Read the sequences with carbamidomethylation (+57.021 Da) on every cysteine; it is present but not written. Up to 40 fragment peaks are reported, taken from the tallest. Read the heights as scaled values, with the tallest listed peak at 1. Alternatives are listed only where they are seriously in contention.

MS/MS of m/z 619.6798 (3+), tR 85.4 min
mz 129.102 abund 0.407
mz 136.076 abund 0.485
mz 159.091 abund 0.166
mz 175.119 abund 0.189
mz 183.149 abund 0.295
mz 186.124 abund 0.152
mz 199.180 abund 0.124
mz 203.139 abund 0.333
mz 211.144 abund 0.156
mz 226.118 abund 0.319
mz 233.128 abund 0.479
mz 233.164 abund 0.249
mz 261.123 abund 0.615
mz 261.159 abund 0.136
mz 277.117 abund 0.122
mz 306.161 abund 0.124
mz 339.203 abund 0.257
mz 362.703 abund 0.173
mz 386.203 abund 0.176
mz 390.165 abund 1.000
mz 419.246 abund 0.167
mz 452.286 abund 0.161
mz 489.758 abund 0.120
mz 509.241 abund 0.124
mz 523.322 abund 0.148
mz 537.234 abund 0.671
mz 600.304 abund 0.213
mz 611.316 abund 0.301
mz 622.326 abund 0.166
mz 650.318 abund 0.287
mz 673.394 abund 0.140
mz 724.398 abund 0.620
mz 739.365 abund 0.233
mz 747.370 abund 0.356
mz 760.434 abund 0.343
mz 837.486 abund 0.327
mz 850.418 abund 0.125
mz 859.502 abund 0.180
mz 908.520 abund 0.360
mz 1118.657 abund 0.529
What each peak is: y(2) +IA at 203.14 | y(6) at 739.37 | b(2) +GK at 186.12 | b(4) +EA at 386.20 | b(6) +PQ at 611.32 | b(6)^2 at 306.16 | b(7) +L at 724.40 | b(7)^2 at 362.70 | b(8) +L at 837.49 | b(8)^2 at 419.25 | b(9) +A at 908.52 | b(11) +PI at 1118.66 | b(5)-H2O^2 at 233.13 | int PQL at 339.20 | int PYE at 390.17 | int PQLL at 452.29 | int PQLLA at 523.32 | int PYEF at 537.23 | int PIPYE at 600.30 | int PYEFI at 650.32 | int PIPYEF at 747.37 | imm(Y) at 136.08
Best hit: GKEAPQLLAPIPYEFIA [99%]
Formula: C89H137N19O24; Calculated mass: 1856.0084 Da; Precursor error: +4.9 ppm; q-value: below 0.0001

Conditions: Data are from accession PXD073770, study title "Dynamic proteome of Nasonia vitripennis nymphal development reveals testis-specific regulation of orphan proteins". This sample is of Nasonia vitripennis origin. The enzyme used for digestion was trypsin. Recorded on Q Exactive HF.